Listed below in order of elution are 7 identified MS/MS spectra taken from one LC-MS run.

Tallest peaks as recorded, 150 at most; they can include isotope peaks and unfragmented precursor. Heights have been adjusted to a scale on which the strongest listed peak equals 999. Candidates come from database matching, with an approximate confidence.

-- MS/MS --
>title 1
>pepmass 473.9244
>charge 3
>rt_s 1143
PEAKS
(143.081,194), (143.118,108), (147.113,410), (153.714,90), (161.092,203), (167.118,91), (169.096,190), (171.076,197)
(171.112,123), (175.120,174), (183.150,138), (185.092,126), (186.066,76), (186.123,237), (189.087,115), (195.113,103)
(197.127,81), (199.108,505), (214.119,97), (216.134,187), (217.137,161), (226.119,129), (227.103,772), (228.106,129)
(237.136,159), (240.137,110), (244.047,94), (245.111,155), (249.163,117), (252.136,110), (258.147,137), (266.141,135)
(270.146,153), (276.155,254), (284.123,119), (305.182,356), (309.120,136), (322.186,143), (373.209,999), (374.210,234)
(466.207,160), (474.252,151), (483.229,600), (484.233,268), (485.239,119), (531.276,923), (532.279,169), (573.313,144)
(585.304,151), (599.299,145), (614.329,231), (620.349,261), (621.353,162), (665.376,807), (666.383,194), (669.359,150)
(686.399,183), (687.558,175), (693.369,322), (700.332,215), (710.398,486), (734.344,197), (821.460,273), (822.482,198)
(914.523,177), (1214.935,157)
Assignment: (-17.03)-QSQRPLKPEPEK (99%)
Mods: cyclisation to pyroglutamate on the N-terminus
Explained intensity: 36%
Cleavages seen: 6 of 11
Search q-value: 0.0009
Species: Madurella mycetomatis
Interpreted peaks:
  373.209 y3
  665.376 a6
  483.229 b4
  147.113 y1
  693.369 b6
  821.460 b7
  484.233 b4 isotope
  276.155 y2
  374.210 y3 isotope
  822.482 y7-18
  171.076 a2
  666.383 a6 isotope
  466.207 b4-17
  599.299 y5
  258.147 y2-18
  309.120 b3-18
  485.239 b4 2nd isotope

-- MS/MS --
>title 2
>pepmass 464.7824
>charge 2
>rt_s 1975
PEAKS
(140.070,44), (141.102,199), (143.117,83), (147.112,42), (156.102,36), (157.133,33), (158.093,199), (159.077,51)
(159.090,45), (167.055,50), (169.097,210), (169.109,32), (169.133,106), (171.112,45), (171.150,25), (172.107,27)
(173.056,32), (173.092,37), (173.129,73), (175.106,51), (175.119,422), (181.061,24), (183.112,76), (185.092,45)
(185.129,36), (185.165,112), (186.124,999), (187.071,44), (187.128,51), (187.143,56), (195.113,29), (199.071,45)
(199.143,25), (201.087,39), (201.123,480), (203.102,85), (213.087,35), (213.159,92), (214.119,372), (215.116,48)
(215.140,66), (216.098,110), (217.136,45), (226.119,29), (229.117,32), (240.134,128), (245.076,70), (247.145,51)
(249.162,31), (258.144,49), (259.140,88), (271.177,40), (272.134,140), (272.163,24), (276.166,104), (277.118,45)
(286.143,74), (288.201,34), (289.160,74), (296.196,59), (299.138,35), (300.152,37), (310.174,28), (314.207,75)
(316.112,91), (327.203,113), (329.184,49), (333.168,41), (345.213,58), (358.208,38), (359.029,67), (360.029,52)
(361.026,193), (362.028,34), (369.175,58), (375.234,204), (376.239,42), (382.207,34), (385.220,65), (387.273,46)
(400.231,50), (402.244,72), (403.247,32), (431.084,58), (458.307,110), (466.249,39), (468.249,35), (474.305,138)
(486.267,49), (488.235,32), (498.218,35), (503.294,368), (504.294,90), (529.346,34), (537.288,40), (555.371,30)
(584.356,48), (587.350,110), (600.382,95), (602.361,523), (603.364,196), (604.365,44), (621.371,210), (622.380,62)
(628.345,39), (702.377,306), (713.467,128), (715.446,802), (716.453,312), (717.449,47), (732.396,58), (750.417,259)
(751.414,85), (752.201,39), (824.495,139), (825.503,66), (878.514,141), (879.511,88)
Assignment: NVIVTLGGR (99%)
Mods: none
Explained intensity: 43%
Cleavages seen: 6 of 8
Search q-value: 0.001
Species: Madurella mycetomatis
Interpreted peaks:
  186.124 a2
  715.446 y7
  602.361 y6
  175.119 y1
  214.119 b2
  503.294 y5
  716.453 y7 isotope
  158.093 y1-17
  603.364 y6 isotope
  272.134 y3-17
  327.203 b3
  504.294 y5 isotope
  314.207 int. IVT
  289.160 y3
  402.244 y4
  385.220 y4-17
  296.196 int. IVT-18
  187.128 a2 isotope
  486.267 y5-17
  329.184 int. TLGG
  215.116 y2-17
  584.356 y6-18
  604.365 y6 2nd isotope
  403.247 y4 isotope
  310.174 b3-17
  272.163 int. TLG

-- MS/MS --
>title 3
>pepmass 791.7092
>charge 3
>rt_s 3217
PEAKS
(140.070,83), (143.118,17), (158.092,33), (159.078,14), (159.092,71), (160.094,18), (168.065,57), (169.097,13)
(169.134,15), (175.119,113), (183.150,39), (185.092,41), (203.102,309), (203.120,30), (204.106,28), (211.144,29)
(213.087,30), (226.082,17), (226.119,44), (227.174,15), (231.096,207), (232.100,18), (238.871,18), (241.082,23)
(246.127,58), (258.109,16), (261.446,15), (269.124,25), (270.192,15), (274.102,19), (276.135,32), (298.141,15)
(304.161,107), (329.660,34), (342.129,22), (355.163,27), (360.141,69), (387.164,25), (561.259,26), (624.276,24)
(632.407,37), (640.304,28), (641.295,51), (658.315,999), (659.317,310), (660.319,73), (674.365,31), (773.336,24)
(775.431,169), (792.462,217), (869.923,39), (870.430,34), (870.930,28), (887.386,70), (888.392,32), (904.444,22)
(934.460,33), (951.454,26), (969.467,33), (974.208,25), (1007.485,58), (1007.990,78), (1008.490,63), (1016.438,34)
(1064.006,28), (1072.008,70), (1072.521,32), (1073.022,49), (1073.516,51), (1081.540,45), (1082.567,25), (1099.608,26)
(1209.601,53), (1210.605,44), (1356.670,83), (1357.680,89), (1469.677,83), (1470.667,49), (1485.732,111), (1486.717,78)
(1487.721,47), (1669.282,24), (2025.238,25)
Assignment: TEEFQLRPLGWENDPQEER (99%)
Mods: none
Explained intensity: 67%
Cleavages seen: 11 of 18
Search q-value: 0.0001
Species: Madurella mycetomatis
Interpreted peaks:
  658.315 y5
  659.317 y5 isotope
  203.102 a2
  231.096 b2
  175.119 y1
  304.161 y2
  1357.680 b11
  1469.677 y12
  1486.717 b12
  1007.990 y16^2 isotope
  660.319 y5 2nd isotope
  159.092 immonium W
  1072.008 y17^2
  887.386 y7
  360.141 b3
  1008.490 y16^2 2nd isotope
  1007.485 y16^2
  641.295 y5-17
  1487.721 b12 isotope
  226.119 int. PQ
  183.150 int. PL-28
  869.923 y14^2
  870.430 y14^2 isotope
  1016.438 y8
  329.660 y5^2
  158.092 y1-17
  276.135 int. FQ
  888.392 y7 isotope
  213.087 b2-18
  211.144 int. PL
  204.106 a2 isotope
  640.304 y5-18
  870.930 y14^2 2nd isotope
  561.259 y4
  773.336 y6
  904.444 b7
  342.129 b3-18
  160.094 immonium W isotope
  232.100 b2 isotope
  258.109 int. QE
  270.192 int. LR

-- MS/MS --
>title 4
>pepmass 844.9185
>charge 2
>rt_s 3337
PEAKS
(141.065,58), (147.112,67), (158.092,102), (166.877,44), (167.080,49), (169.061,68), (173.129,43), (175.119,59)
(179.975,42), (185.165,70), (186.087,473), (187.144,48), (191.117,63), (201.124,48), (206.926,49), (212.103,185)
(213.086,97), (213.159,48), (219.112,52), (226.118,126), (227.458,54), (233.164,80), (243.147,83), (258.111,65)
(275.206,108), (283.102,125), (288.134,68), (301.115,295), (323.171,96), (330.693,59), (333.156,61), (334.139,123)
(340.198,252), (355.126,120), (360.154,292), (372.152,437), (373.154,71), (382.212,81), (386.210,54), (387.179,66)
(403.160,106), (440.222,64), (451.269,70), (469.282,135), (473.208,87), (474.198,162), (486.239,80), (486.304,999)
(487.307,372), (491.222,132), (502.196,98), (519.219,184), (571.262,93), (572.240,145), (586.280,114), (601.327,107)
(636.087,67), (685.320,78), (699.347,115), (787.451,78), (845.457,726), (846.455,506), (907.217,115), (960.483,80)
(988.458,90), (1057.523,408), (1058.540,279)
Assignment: NADAFIPDPFDPNKK (99%)
Mods: none
Explained intensity: 59%
Cleavages seen: 10 of 14
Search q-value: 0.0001
Species: Madurella mycetomatis
Interpreted peaks:
  486.304 y4
  186.087 b2
  372.152 b4
  1057.523 y9
  487.307 y4 isotope
  301.115 b3
  360.154 int. DPF
  340.198 int. PNK
  212.103 int. PN
  519.219 b5
  474.198 int. FDPN
  469.282 y4-17
  491.222 a5
  283.102 b3-18
  334.139 int. DAF
  355.126 b4-17
  699.347 int. PFDPNK
  275.206 y2
  601.327 y5
  158.092 a2
  502.196 b5-17
  213.086 int. PD
  243.147 int. NK
  960.483 y8
  373.154 b4 isotope
  169.061 b2-17
  147.112 y1
  258.111 int. ADA
  191.117 int. AF-28
  219.112 int. AF

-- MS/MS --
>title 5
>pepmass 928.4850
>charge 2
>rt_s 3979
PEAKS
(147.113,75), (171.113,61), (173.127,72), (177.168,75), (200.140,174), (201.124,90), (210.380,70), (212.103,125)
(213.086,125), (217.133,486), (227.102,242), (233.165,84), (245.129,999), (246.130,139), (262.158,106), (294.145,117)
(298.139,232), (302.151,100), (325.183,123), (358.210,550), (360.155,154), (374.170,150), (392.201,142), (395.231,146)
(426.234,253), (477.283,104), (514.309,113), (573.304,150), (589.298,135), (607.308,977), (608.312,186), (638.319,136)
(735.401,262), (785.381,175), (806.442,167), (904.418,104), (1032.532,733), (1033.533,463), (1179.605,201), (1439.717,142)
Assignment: GVYPFLFPEAKPDFTK (90%)
Mods: none
Explained intensity: 54%
Cleavages seen: 7 of 15
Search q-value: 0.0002
Species: Madurella mycetomatis
Interpreted peaks:
  607.308 y5
  1032.532 y9
  358.210 int. PFL
  1033.533 y9 isotope
  735.401 y6
  426.234 int. PEAK
  298.139 int. PEA
  1179.605 y10
  608.312 y5 isotope
  806.442 y7
  360.155 int. PDF
  374.170 int. FPE
  395.231 y3
  589.298 y5-18
  302.151 b3-18
  147.113 y1

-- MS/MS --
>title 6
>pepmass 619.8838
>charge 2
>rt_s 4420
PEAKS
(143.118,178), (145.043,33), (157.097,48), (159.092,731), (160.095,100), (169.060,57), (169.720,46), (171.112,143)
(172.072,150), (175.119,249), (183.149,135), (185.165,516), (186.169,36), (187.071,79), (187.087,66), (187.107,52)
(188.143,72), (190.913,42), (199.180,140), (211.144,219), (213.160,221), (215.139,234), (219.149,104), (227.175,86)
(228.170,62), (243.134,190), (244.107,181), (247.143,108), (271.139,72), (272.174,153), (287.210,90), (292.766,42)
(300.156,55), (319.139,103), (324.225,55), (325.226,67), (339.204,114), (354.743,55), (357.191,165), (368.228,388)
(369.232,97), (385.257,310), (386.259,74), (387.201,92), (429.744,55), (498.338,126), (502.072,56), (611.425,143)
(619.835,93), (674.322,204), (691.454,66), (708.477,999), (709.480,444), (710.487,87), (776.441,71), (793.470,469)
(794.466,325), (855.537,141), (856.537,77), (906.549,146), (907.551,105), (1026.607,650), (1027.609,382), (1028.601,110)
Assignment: LVGNFPLLPLR (99%)
Mods: none
Explained intensity: 55%
Cleavages seen: 7 of 10
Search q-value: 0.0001
Species: Madurella mycetomatis
Interpreted peaks:
  708.477 y6
  1026.607 y9
  185.165 a2
  709.480 y6 isotope
  368.228 y3-17
  1027.609 y9 isotope
  385.257 y3
  175.119 y1
  213.160 b2
  211.144 int. PL
  172.072 int. GN
  611.425 y5
  855.537 y7
  199.180 int. LL-28
  183.149 int. PL-28
  498.338 y4
  319.139 int. GNF
  369.232 y3-17 isotope
  710.487 y6 2nd isotope
  227.175 int. LL
  856.537 y7 isotope
  386.259 y3 isotope
  271.139 int. VGN
  691.454 y6-17
  354.743 y6^2
  157.097 int. VG
  186.169 a2 isotope

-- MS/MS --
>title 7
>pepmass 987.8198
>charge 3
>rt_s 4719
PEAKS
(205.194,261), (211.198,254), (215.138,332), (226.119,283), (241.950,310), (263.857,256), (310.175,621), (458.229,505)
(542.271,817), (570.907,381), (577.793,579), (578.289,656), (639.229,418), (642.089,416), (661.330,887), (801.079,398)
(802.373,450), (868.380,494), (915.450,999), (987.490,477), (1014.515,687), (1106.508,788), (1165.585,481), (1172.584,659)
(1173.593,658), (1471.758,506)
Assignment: DTRPSGSTLVSALADALEATNTEHVDYK (90%)
Mods: none
Explained intensity: 67%
Cleavages seen: 7 of 27
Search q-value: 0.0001
Species: Madurella mycetomatis
Interpreted peaks:
  915.450 b9
  661.330 y5
  542.271 b11-18^2
  1106.508 y9
  1014.515 b10
  1172.584 b12
  1173.593 b12 isotope
  578.289 b12-17^2
  310.175 y2
  577.793 b12-18^2
  458.229 b9^2
  1165.585 y22-18^2
  802.373 b8
  215.138 int. TL

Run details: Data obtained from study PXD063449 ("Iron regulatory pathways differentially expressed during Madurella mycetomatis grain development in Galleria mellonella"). The sample was obtained from Madurella mycetomatis. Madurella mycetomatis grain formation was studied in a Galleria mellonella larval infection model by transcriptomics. Sample conditions: strain: MM55; material: mycelia; treatment: iron limitation; time: 7 days; medium: iron-deplete yeast nitrogen base with glucose and glutamine, pH 6.5; extract: SDS lysate, FASP tryptic digest. Digestion enzyme: trypsin. Fragmentation was carried out by HCD, with Q Exactive as the instrument.